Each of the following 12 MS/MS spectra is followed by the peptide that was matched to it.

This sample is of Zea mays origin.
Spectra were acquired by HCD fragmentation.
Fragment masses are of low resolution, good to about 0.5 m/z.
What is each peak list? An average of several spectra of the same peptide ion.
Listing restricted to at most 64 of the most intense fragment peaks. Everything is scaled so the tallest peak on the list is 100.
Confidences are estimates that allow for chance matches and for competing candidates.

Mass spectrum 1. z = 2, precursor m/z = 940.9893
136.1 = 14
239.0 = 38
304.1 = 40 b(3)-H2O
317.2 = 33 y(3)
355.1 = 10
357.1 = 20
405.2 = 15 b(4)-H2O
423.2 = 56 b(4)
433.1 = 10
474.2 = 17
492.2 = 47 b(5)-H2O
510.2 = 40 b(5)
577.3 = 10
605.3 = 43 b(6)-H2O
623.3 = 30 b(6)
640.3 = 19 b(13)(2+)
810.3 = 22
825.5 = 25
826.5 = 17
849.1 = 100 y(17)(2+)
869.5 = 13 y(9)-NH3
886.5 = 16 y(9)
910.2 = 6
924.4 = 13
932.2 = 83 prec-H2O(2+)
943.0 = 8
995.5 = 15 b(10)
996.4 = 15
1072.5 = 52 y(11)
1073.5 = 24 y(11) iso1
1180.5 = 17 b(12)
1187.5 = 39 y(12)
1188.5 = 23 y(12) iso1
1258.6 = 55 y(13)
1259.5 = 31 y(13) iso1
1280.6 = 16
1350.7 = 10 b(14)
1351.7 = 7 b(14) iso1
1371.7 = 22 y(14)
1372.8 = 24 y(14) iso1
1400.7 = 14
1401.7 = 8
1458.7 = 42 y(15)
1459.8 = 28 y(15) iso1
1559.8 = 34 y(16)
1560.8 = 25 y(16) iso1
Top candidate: AIHTSLADGEQGVAVDAVK
P(correct): 99%

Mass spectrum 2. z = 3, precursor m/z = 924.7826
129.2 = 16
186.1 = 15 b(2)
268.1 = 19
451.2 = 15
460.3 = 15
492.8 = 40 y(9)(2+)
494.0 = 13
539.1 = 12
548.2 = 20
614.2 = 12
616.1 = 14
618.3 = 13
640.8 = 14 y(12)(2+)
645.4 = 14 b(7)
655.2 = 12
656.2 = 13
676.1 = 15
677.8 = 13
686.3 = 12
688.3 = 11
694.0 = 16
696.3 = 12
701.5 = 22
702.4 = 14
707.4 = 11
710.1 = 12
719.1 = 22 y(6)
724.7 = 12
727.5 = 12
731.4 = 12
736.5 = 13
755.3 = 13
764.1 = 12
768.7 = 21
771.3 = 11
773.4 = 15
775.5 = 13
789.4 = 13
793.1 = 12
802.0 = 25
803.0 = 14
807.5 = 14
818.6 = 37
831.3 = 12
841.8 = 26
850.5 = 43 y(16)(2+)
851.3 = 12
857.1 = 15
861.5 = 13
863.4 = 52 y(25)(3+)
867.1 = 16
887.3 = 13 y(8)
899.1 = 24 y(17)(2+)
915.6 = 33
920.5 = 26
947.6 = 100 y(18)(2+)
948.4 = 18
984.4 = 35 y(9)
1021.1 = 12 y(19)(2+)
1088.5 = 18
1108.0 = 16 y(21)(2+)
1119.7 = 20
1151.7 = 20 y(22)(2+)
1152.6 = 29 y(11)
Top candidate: ANPSTSSSM(ox)PPPPPQKPAPPAPQM(ox)EAK
P(correct): 99%

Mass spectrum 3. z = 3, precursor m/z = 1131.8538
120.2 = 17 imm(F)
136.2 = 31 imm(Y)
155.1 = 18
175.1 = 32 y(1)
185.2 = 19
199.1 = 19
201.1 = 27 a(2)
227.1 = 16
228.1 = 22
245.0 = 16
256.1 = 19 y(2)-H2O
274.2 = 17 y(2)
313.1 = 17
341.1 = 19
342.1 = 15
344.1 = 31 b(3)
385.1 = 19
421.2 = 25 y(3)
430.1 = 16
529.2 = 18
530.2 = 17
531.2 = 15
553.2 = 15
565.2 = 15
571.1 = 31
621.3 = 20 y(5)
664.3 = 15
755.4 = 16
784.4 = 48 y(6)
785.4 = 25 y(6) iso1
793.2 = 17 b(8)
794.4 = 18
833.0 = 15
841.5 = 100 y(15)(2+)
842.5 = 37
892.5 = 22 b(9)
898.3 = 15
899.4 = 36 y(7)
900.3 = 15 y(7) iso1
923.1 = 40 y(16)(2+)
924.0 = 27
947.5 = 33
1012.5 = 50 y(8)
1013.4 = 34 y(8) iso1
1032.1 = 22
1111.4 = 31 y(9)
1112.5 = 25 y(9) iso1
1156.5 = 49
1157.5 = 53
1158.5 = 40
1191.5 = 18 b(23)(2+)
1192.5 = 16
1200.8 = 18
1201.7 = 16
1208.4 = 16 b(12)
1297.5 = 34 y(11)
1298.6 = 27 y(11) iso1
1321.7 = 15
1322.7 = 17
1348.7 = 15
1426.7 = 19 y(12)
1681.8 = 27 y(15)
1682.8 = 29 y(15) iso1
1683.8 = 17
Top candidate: DLDYGGGDVC(cam)GVLVQ(deam)YPGTEGEVLDYAEFVR
P(correct): 99%

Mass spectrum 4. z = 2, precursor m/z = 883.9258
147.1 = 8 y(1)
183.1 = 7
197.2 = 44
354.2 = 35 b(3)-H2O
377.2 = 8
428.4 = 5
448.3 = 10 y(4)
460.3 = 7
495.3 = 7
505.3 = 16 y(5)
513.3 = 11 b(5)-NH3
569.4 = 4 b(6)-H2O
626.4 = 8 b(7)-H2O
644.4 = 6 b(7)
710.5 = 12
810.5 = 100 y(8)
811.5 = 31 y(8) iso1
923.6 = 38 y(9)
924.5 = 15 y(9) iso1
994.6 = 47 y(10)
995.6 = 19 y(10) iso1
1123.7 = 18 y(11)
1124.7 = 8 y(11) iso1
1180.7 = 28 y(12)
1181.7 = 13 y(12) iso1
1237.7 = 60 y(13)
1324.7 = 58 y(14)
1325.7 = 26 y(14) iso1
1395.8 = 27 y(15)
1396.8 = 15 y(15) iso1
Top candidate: EIEASGGQ(deam)AITFGGDVSK
P(correct): 99%

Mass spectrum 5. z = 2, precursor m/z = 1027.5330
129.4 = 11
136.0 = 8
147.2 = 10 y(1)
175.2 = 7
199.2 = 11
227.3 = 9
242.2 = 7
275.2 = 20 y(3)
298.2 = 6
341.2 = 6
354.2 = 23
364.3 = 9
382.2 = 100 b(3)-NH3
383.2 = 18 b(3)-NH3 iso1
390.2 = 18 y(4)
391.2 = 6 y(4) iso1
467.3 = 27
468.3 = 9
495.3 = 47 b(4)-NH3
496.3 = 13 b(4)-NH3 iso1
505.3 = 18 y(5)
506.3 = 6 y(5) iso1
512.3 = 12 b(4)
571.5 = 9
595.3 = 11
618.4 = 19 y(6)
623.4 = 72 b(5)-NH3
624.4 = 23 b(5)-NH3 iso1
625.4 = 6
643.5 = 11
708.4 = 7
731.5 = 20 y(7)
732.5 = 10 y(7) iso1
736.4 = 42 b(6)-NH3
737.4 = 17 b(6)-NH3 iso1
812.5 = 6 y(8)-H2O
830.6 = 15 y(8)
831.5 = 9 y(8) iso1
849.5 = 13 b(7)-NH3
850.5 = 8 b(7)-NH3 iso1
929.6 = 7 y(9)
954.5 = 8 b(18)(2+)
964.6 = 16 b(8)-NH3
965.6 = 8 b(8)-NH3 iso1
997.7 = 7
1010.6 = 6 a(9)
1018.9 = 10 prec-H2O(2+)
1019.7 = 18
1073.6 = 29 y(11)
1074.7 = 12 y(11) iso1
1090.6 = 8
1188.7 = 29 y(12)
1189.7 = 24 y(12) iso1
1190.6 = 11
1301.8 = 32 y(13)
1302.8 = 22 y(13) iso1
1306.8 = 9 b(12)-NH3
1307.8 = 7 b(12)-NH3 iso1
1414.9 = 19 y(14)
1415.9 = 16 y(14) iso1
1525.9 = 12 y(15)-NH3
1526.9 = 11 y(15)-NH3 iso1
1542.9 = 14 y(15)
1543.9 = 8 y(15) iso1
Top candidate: C(cam)THIQLLDGSVVLLDDGAK
P(correct): 99%

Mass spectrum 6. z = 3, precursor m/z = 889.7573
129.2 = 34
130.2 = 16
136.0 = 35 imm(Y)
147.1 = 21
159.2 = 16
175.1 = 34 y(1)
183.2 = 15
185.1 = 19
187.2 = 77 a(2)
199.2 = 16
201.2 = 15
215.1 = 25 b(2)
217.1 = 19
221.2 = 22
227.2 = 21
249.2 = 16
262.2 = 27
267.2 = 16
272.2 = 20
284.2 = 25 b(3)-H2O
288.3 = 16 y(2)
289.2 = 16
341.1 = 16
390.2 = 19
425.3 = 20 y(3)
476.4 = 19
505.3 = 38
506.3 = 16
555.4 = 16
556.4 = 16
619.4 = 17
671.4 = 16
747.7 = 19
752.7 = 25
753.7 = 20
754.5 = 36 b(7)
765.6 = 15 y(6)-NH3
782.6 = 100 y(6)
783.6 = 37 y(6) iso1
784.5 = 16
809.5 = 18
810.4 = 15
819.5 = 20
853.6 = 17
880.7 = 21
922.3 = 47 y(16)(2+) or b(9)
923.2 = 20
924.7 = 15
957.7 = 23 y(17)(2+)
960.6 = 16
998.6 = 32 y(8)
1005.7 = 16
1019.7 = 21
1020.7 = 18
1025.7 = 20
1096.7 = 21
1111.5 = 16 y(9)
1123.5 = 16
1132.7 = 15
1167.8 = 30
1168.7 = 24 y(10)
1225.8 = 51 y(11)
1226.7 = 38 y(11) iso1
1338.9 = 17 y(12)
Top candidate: DVSN(deam)SSYAPEYDIGGITDPFLHIR
P(correct): 99%

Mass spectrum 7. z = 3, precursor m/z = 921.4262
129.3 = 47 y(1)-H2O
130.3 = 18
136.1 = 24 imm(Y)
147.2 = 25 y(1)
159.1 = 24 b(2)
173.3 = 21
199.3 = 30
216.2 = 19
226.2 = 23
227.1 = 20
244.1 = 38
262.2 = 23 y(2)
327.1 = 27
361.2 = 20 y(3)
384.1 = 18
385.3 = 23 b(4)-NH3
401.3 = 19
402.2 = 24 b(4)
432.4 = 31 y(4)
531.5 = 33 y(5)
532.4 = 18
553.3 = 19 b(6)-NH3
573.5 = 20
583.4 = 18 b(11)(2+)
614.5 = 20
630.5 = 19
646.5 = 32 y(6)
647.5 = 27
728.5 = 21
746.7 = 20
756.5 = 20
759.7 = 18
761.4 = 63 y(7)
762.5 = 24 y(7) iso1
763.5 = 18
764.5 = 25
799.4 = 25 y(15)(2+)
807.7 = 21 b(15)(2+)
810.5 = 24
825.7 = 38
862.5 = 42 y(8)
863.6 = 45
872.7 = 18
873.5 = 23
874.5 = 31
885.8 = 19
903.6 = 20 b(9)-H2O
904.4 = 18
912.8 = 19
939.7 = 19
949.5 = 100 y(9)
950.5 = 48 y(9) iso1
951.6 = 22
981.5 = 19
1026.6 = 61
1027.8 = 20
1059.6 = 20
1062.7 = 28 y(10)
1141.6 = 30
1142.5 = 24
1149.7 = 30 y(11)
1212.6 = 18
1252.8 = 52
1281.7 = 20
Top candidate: ASQDPATIHEDVYDASLSTN(deam)DVAVDK
P(correct): 99%

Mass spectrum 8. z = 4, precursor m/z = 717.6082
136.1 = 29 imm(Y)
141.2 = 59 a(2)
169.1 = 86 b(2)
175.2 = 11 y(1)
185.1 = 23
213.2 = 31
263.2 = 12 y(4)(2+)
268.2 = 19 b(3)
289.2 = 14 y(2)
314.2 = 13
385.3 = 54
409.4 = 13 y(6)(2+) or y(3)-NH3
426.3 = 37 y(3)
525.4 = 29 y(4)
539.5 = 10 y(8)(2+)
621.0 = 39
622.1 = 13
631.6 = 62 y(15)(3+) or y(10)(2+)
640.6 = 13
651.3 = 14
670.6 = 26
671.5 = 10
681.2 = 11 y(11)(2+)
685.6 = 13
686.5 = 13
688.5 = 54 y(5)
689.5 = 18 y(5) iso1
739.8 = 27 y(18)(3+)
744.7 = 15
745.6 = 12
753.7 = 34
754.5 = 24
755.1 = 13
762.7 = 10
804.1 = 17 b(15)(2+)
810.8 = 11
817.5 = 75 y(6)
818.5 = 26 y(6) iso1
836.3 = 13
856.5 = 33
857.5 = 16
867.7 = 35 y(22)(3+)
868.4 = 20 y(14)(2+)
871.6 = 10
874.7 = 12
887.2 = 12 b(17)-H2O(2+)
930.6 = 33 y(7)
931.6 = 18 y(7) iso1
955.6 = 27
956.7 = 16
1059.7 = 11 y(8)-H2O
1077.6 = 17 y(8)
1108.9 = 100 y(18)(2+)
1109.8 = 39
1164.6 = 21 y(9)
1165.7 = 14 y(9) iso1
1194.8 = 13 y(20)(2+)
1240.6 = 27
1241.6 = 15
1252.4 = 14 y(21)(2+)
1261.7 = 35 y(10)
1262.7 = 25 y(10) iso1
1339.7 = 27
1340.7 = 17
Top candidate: APVPDGDPQVRYPDVPSFLEYVHNR
P(correct): 99%

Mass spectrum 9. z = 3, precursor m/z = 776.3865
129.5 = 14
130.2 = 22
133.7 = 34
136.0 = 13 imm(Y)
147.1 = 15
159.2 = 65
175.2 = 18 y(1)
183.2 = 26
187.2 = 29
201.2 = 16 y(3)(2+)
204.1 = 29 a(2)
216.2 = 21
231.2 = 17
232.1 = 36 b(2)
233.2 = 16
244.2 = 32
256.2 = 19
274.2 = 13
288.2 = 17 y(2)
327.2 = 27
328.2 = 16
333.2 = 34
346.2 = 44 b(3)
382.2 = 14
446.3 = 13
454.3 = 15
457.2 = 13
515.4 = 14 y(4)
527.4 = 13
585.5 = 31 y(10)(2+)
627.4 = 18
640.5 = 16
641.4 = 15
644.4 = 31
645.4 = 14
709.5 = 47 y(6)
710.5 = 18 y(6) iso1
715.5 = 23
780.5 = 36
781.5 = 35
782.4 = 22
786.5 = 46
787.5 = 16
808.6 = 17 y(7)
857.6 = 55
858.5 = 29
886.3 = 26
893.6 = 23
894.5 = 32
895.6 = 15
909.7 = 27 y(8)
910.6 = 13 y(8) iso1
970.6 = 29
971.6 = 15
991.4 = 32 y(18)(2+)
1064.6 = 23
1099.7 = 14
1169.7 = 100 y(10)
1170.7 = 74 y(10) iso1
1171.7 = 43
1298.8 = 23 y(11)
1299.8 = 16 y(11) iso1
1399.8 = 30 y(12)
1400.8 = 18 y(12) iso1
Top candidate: C(cam)ANPIGN(deam)SLTEPYTVGHNLLR
P(correct): 98%

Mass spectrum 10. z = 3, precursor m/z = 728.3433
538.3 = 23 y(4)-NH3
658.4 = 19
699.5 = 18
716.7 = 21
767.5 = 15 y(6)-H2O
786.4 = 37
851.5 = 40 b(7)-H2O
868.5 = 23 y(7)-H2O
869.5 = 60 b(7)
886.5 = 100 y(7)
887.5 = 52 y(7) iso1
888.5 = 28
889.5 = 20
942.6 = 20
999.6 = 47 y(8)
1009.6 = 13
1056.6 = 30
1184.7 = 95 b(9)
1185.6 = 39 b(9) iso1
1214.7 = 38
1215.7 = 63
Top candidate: ENLHIFDWELTDDDHRK
P(correct): 90%

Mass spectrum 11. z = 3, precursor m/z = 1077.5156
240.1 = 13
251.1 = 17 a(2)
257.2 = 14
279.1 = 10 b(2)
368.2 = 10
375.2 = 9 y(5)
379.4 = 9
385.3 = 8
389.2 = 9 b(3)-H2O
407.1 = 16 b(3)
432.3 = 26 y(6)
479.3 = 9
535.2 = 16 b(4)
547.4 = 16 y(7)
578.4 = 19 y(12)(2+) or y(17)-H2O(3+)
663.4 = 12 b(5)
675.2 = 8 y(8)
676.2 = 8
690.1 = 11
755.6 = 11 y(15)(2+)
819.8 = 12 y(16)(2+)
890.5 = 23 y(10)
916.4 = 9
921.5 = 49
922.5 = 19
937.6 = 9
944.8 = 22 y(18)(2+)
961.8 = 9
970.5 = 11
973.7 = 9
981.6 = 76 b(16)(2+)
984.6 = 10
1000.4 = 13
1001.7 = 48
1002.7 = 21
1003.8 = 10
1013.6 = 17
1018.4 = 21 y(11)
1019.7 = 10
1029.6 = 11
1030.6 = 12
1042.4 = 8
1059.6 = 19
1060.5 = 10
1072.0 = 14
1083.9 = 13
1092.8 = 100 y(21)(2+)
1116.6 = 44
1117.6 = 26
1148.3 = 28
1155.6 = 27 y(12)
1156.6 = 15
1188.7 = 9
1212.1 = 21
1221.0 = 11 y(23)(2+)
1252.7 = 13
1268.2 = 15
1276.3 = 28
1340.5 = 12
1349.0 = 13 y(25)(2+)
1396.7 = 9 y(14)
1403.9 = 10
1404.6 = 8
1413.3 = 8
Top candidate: DYQQQQQQPAQHLQIQIHQSQQDGGGGGK
P(correct): 99%

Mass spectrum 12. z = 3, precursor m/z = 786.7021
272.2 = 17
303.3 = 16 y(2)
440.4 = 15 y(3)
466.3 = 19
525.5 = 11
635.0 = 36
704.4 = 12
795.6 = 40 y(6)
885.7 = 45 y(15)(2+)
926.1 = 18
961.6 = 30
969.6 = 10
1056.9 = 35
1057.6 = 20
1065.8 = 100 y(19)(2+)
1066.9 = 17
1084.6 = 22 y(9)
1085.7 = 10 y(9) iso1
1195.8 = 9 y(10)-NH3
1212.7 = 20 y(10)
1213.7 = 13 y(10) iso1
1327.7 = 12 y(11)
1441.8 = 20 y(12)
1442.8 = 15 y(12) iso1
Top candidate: DLSADSSIQNDQSSDQLNHRK
P(correct): 90%